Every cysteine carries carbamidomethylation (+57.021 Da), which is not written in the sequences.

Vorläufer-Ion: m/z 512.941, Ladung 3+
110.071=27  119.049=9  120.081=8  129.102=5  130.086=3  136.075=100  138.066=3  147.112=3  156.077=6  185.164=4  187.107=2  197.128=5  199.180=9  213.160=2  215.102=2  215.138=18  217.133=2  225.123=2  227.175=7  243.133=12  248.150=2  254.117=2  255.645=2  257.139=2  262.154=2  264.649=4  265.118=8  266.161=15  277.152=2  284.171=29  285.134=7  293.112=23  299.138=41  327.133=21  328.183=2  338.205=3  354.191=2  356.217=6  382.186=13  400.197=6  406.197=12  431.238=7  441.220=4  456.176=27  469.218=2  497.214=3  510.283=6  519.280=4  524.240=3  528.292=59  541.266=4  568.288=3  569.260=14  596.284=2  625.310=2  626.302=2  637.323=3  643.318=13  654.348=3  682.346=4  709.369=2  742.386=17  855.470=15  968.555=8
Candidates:
* YYEIILVDPFHK [99%]
PTMs: none | Formula: C76H109N15O19 | Organism: Mytilus edulis | Precursor neutral mass: 1535.801 Da | Residues the ladder does not order: none
What each peak is: 110.071 (H immonium); 120.081 (F immonium); 129.102 (y1-H2O); 130.086 (y1-NH3); 136.075 (Y immonium); 147.112 (y1); 185.164 (int LV-CO); 187.107 (int VD-CO); 199.180 (int II-CO); 213.160 (int LV); 215.102 (int VD); 215.138 (int EI-CO); 225.123 (int EI-H2O); 227.175 (int II); 243.133 (int EI); 257.139 (int FH-CO); 264.649 (y4 2+); 265.118 (int YE-CO); 266.161 (y2-H2O); 284.171 (y2); 285.134 (int FH); 293.112 (int YE); 299.138 (a2); 327.133 (b2); 338.205 (int EII-H2O); 356.217 (int EII); 382.186 (int PFH); 406.197 (int YEI); 431.238 (y3); 456.176 (b3); 497.214 (int DPFH); 510.283 (y4-H2O); 519.280 (int YEII); 528.292 (y4); 541.266 (a4); 569.260 (b4); 625.310 (y5-H2O); 643.318 (y5); 654.348 (a5); 682.346 (b5); 742.386 (y6); 855.470 (y7); 968.555 (y8)

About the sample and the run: This sample is of Mytilus edulis origin. Experimental condition: material: digestive gland mitochondria; extract: phosphoprotein enrichment; treatment: normoxic control. Proteolysis: trypsin. The data come from Q Exactive.